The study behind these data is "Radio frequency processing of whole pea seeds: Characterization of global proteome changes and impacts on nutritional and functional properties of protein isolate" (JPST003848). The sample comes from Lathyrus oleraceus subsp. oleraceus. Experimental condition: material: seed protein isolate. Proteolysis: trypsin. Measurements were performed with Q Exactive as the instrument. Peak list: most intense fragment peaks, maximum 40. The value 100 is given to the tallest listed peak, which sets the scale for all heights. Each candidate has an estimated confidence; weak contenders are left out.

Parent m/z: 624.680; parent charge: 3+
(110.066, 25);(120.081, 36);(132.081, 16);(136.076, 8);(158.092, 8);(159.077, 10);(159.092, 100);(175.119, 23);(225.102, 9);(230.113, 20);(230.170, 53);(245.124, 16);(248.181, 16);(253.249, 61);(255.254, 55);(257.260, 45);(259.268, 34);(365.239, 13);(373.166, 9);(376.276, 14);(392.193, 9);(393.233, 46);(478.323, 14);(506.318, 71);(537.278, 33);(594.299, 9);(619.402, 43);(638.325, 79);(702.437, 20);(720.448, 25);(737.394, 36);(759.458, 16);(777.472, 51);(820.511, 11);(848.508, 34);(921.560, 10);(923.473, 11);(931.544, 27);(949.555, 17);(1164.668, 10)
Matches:
1) [+229.1629]-YILTGATWVTGAFSR 99%
Mods: a TMT 6/10/11-plex tag on the N-terminus
Calculated monoisotopic mass: 1871.0144 Da
Source protein: RRM domain-containing protein (KIW84_024009, A0A9D4YEH8)
Residues: 219-233
Precursor neutral mass: 1871.018 Da
Stretches of unproven order: G11-S14
Peak annotations: {"y1": 175.119, "y5": 537.278, "y6": 638.325, "y7": 737.394, "y8": 923.473, "b1": 393.233, "b2": 506.318, "b3": 619.402, "b4": 720.448, "b5": 777.472, "b6": 848.508, "b7": 949.555, "y1-NH3": 158.092, "y2-NH3": 245.124, "y3-NH3": 392.193, "b4-H2O": 702.437, "b5-H2O": 759.458, "b7-H2O": 931.544, "a1": 365.239, "a2": 478.323, "a6": 820.511, "a7": 921.560, "int(TG)": 159.077, "int(TGA)": 230.113, "F immonium": 120.081, "Y immonium": 136.076, "W immonium": 159.092, "cleaved tag": 230.170}